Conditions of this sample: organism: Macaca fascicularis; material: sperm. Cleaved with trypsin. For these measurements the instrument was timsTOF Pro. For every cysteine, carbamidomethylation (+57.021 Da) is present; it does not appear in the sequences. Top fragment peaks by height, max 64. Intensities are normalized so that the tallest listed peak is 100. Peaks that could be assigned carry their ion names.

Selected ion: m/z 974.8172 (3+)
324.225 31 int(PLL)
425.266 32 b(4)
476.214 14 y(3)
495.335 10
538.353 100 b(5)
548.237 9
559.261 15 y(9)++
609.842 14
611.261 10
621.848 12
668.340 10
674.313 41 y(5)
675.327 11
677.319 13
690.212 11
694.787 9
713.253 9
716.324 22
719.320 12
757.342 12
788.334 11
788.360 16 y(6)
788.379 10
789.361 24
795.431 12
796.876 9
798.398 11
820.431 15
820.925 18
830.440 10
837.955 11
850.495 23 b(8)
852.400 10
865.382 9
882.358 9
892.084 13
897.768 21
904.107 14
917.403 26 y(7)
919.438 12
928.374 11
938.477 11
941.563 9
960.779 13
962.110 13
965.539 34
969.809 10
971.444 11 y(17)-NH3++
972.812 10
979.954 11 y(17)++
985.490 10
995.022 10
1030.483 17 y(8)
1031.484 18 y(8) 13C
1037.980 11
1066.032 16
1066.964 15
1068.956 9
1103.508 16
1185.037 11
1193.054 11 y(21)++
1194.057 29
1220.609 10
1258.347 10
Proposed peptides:
#1 ITPLLPSQNPSPLQTSMSLENPTWDR (90%)
Modified residues: none | Formula: C128H204N34O42S | Theoretical neutral mass: 2921.4593 Da | Matched intensity: 36% | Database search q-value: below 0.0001 | Neutral mass: 2921.430 Da | Order taken from the database: I1-L4, P6-Q8, P10-M17, P22-T23, W24-R26